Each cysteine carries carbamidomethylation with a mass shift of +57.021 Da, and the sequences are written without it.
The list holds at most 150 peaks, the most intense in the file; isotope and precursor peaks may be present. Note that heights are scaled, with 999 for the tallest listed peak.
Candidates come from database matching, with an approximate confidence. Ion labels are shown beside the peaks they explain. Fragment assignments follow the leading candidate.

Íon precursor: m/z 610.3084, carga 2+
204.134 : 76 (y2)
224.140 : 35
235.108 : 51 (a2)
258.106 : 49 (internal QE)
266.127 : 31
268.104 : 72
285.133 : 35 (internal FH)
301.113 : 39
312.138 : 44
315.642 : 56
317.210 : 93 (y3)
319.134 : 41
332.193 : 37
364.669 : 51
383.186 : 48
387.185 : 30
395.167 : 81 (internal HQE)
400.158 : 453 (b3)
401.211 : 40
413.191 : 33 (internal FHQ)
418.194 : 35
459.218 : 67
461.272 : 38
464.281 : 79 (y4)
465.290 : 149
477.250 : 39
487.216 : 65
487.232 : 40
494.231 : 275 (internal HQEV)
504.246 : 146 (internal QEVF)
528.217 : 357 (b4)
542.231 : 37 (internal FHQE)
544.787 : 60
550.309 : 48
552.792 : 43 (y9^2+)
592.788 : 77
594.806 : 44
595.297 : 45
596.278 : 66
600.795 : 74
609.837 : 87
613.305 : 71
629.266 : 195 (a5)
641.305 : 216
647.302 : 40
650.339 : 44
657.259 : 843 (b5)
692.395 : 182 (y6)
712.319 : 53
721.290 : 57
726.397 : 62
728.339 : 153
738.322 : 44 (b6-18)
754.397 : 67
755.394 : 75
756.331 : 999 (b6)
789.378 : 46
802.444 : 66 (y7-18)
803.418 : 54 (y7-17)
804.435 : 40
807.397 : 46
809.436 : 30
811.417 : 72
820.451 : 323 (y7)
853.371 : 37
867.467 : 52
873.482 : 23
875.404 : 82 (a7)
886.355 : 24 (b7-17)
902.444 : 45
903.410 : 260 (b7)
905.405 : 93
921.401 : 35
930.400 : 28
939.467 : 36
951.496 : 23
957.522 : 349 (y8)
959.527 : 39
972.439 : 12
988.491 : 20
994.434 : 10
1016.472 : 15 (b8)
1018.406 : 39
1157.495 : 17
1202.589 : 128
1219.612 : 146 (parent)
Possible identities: {"DFHQEVFLGK": "99%"}
Calculated mass: 1218.6033 Da | Error: -0.9 ppm | Explained intensity: 63% | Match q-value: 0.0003 | Protein: 45 kDa calcium-binding protein (Sdf4, Q61112) | Observed mass: 1218.602 Da | Order not shown by the fragments: G9-K10

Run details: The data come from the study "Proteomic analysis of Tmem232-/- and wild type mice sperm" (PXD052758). Organism of origin: Mus musculus. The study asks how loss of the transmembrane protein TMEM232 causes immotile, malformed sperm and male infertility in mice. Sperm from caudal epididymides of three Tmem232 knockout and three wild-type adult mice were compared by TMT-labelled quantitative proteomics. Recorded for this sample: material: sperm from caudal epididymis; time: 8 weeks old; multiplexed genotypes: Tmem232 knockout and wild type. The peptides come from proteins digested with trypsin. Spectra were acquired on timsTOF Pro. These are deconvoluted peaks, so an ion of higher charge, the precursor included, can appear at its 1+ m/z.